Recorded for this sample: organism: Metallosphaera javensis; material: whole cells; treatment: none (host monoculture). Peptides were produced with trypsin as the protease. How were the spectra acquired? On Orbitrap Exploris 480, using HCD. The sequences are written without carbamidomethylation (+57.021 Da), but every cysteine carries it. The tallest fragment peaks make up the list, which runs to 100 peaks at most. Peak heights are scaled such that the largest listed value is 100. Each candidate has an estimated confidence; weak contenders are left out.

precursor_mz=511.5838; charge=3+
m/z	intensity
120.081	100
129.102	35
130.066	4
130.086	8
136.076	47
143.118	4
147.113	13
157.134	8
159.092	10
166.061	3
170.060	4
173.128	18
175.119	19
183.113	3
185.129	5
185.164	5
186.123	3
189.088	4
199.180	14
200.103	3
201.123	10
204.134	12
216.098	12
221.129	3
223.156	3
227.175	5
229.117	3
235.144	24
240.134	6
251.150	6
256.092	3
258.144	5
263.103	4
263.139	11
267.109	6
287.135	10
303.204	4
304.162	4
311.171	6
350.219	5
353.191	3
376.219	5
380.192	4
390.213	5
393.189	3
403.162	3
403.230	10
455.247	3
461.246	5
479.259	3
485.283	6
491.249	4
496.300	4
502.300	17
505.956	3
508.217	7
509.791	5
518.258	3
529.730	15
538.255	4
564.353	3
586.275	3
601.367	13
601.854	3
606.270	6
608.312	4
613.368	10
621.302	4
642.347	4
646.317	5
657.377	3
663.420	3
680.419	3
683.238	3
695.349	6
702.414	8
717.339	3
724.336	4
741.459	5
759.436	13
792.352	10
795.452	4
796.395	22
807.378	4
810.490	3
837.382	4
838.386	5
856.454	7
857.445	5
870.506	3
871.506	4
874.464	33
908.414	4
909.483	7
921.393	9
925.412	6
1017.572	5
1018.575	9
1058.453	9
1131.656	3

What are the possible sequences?
VYVIHEWDDTQK - confident

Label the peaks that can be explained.
y1-H2O	129.102
y1-NH3	130.086
immonium Y	136.076
y1	147.113
immonium W	159.092
a2	235.144
y2-NH3	258.144
b2	263.139
VIH internal	350.219
y3	376.219
IHE internal	380.192
VIHE internal	479.259
y4	491.249
y8^2	529.730
y9^2	586.275
y5	606.270
y11^2	717.339
y6	792.352
y7	921.393
y8	1058.453
Probably co-isolated: RISAGHTFVIYIR/3 at m/z 511.63, with y1 175.119, b5 485.283, y4 564.353, y5 663.420, y6 810.490